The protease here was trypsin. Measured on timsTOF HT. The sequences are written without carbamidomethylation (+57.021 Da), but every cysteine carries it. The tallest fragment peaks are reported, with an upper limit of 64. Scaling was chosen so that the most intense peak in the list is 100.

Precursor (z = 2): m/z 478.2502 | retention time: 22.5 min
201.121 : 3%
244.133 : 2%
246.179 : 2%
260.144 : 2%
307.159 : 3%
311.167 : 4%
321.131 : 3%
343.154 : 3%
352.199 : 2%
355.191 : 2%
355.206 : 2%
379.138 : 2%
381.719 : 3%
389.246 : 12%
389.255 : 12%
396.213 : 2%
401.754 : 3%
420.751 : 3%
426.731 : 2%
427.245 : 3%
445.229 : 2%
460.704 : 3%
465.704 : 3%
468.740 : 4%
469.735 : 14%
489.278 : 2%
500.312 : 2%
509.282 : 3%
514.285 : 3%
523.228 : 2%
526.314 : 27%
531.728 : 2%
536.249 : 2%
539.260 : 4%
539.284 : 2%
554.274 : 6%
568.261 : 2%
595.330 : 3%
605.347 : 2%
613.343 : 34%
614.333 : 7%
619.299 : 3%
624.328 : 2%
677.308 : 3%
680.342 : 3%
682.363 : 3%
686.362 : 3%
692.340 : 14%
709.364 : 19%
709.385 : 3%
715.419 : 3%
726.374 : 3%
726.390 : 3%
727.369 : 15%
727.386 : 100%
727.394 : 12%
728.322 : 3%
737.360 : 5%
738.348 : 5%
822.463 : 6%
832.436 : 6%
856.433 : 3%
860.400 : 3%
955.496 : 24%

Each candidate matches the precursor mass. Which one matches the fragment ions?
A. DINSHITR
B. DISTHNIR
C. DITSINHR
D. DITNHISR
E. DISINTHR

A, sequence DINSHITR. Count of matched b and y ions: 5 for A, 1 for B, 1 for C, 1 for D and 1 for E.

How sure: almost certain
Peak annotations: 201.121 a2 | 352.199 int(HIT) | 355.191 y6-H2O^2 | 389.255 y3 | 469.735 prec-NH3^2 | 509.282 y4-NH3 | 526.314 y4 | 595.330 y5-H2O | 613.343 y5 | 680.342 b6 | 709.385 y6-H2O | 727.386 y6 | 822.463 y7-H2O